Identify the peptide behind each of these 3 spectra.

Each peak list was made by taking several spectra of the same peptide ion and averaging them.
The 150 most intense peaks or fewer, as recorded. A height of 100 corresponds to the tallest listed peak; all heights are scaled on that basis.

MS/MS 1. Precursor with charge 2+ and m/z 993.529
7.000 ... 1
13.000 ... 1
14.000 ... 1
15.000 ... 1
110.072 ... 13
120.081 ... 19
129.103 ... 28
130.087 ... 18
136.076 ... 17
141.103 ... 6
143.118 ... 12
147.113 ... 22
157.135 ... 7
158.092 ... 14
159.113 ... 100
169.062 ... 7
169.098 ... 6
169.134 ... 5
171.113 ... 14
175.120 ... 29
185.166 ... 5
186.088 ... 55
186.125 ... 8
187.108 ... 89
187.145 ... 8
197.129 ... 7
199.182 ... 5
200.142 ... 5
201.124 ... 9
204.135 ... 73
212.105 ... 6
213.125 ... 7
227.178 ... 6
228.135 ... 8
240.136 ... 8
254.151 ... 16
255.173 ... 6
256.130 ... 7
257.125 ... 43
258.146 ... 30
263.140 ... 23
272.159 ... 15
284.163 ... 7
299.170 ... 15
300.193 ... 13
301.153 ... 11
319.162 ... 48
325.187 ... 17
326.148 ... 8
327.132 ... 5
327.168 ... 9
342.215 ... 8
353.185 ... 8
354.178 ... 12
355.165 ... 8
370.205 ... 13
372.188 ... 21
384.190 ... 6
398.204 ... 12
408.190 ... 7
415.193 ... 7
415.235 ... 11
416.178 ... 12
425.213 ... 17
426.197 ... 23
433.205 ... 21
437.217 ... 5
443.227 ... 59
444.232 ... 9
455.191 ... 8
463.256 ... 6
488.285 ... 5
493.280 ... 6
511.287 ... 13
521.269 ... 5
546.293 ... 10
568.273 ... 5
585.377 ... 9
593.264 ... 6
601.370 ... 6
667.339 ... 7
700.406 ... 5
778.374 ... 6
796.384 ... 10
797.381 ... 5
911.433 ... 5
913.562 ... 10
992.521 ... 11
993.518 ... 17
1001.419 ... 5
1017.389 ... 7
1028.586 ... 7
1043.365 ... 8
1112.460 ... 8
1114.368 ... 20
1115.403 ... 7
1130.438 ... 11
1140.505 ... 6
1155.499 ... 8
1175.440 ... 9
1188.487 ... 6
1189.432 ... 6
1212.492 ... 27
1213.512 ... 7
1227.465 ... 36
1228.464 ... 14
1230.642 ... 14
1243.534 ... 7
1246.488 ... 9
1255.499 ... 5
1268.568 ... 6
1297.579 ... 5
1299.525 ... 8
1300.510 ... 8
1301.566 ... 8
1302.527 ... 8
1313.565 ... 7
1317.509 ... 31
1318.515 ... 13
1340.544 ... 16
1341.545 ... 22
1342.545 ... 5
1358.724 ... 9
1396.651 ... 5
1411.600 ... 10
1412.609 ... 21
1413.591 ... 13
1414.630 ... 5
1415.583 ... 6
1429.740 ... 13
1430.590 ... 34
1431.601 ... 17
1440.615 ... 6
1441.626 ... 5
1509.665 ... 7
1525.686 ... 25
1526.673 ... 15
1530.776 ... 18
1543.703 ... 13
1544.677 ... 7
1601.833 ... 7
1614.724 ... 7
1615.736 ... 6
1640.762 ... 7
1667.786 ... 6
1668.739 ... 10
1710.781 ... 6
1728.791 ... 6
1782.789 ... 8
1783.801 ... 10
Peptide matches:
#1 GLTLATAQSDDLQALLAER, probability 90%
PTMs: none | Explained intensity: 10% | Backbone bonds with an ion: 12 of 18
Interpreted peaks: 175.120 (y1+), 488.285 (y4+), 601.370 (y5+), 913.562 (y8+), 1028.586 (y9+), 1230.642 (y11+), 1358.724 (y12+), 1429.740 (y13+), 1530.776 (y14+), 1601.833 (y15+), 171.113 (b2+), 272.159 (b3+), 158.092 (y1-NH3+), 254.151 (b3-H2O+), 143.118 (a2+)

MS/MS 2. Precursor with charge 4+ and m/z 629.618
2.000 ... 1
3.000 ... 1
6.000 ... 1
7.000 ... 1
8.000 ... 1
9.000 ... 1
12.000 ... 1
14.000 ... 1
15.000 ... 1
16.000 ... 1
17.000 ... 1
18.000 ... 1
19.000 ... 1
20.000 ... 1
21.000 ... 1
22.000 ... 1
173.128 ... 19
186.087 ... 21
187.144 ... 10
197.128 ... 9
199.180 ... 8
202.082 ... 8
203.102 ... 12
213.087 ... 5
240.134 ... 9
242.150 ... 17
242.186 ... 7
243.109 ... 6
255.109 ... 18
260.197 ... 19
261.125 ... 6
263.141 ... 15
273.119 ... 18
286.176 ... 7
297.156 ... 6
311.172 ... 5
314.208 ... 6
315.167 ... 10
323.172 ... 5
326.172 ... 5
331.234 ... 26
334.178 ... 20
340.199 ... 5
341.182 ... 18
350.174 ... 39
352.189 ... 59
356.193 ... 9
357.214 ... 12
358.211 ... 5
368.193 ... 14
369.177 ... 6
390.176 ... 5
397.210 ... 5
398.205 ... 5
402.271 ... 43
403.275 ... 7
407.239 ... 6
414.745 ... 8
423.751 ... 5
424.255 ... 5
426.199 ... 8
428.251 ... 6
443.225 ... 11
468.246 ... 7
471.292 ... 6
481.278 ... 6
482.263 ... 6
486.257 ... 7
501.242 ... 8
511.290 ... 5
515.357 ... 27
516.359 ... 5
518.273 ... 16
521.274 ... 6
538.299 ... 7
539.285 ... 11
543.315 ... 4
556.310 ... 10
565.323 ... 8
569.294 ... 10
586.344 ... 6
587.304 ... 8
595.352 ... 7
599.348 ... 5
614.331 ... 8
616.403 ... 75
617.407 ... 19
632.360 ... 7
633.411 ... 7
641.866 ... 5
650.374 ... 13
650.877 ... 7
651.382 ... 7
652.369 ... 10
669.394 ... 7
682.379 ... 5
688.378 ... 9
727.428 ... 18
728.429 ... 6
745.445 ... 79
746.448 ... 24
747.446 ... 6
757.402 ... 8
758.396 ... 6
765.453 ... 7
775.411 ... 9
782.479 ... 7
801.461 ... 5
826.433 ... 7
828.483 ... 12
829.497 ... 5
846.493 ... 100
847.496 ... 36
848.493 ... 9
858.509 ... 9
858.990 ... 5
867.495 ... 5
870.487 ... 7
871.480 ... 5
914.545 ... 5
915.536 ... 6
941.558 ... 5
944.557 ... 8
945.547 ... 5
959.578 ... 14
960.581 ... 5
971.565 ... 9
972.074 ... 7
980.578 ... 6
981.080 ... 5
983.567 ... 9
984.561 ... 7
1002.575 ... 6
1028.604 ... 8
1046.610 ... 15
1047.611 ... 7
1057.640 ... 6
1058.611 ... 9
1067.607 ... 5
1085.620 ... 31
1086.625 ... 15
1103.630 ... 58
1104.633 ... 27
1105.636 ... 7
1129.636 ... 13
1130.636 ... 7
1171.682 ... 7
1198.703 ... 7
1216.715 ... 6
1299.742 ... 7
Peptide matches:
#1 GIANSILIKFNQIGSLTETLAAIK, probability 99%
PTMs: none | Explained intensity: 66% | Backbone bonds with an ion: 19 of 23
Interpreted peaks: 260.197 (y2+), 331.234 (y3+), 402.271 (y4+), 515.357 (y5+), 616.403 (y6+), 745.445 (y7+), 846.493 (y8+), 423.751 (y8++), 959.578 (y9+), 1046.610 (y10+), 1103.630 (y11+), 1216.715 (y12+), 867.495 (y16++), 980.578 (y18++), 242.150 (b3+), 356.193 (b4+), 443.225 (b5+), 556.310 (b6+), 669.394 (b7+), 782.479 (b8+), 1057.640 (b10+), 1171.682 (b11+), 586.344 (b11++), 1299.742 (b12+), 650.374 (b12++), 242.186 (y2-H2O+), 314.208 (y3-NH3+), 727.428 (y7-H2O+), 828.483 (y8-H2O+), 414.745 (y8-H2O++), 941.558 (y9-H2O+), 1028.604 (y10-H2O+), 1085.620 (y11-H2O+), 543.315 (y11-H2O++), 1198.703 (y12-H2O+), 971.565 (y18-H2O++), 426.199 (b5-NH3+), 538.299 (b6-H2O+), 539.285 (b6-NH3+), 652.369 (b7-NH3+), 765.453 (b8-NH3+), 641.866 (b12-NH3++), 186.087 (AN internal), 202.082 (NS internal), 243.109 (NQ internal), 255.109 (ANS-H2O internal), 273.119 (ANS internal), 286.176 (TLA internal), 297.156 (NSI-H2O internal), 315.167 (NSI internal), 357.214 (TLAA internal), 390.176 (FNQ internal), 428.251 (NSIL internal), 518.273 (KFNQ internal), 358.211 (TLAA internal isotope), 403.275 (y4+ isotope), 424.255 (y8++ isotope), 516.359 (y5+ isotope), 617.407 (y6+ isotope), 650.877 (b12++ isotope), 651.382 (b12++ 2nd isotope), 728.429 (y7-H2O+ isotope), 746.448 (y7+ isotope), 747.446 (y7+ 2nd isotope), 829.497 (y8-H2O+ isotope), 847.496 (y8+ isotope), 848.493 (y8+ 2nd isotope), 960.581 (y9+ isotope), 972.074 (y18-H2O++ isotope), 981.080 (y18++ isotope), 1047.611 (y10+ isotope), 1086.625 (y11-H2O+ isotope), 1104.633 (y11+ isotope), 1105.636 (y11+ 2nd isotope)

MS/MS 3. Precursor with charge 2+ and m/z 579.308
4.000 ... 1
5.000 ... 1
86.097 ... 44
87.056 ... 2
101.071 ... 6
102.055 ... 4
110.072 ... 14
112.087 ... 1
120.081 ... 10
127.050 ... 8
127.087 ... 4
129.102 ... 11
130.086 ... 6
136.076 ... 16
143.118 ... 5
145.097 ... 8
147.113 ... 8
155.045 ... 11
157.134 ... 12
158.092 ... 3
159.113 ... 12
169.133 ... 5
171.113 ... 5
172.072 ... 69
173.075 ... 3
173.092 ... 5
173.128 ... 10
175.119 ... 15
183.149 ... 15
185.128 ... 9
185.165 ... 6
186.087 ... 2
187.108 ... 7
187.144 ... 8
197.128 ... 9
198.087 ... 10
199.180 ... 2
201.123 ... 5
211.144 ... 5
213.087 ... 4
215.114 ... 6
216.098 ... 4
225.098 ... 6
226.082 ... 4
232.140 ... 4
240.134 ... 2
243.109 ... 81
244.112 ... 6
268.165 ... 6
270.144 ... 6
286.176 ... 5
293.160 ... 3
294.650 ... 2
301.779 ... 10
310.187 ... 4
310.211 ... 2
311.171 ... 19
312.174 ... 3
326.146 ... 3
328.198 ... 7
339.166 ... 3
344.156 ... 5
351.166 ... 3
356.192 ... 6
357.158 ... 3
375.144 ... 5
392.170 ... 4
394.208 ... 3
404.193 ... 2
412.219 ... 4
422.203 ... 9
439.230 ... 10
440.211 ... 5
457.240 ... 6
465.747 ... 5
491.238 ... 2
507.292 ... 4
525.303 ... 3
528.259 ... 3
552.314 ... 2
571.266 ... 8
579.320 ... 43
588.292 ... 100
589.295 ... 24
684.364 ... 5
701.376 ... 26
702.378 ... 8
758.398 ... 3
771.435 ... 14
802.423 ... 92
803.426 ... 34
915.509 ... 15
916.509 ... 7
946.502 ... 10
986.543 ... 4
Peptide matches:
#1 GNAITLPVC[+57.0215]GR, probability 99%
PTMs: carbamidomethylation on C9 | Explained intensity: 67% | Backbone bonds with an ion: 9 of 10
Interpreted peaks: 175.119 (y1+), 232.140 (y2+), 392.170 (y3+), 491.238 (y4+), 588.292 (y5+), 294.650 (y5++), 701.376 (y6+), 802.423 (y7+), 915.509 (y8+), 986.543 (y9+), 172.072 (b2+), 243.109 (b3+), 356.192 (b4+), 457.240 (b5+), 158.092 (y1-NH3+), 375.144 (y3-NH3+), 571.266 (y5-NH3+), 155.045 (b2-NH3+), 225.098 (b3-H2O+), 226.082 (b3-NH3+), 339.166 (b4-NH3+), 439.230 (b5-H2O+), 440.211 (b5-NH3+), 552.314 (b6-H2O+), 215.114 (a3+), 328.198 (a4+), 157.134 (AI-CO internal), 169.133 (PV-CO internal), 183.149 (LP-CO internal), 185.128 (AI internal), 186.087 (NA internal), 197.128 (PV internal), 211.144 (LP internal), 268.165 (AIT-H2O internal), 286.176 (AIT internal), 310.211 (LPV internal), 357.158 (PVC[+57.0215] internal), 86.097 (imm L/I), 87.056 (imm N), 112.087 (imm R-NH3), 173.075 (b2+ isotope), 244.112 (b3+ isotope), 589.295 (y5+ isotope), 702.378 (y6+ isotope), 803.426 (y7+ isotope), 916.509 (y8+ isotope)

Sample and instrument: The biological source of the sample is Escherichia coli. For these spectra the fragmentation method was HCD.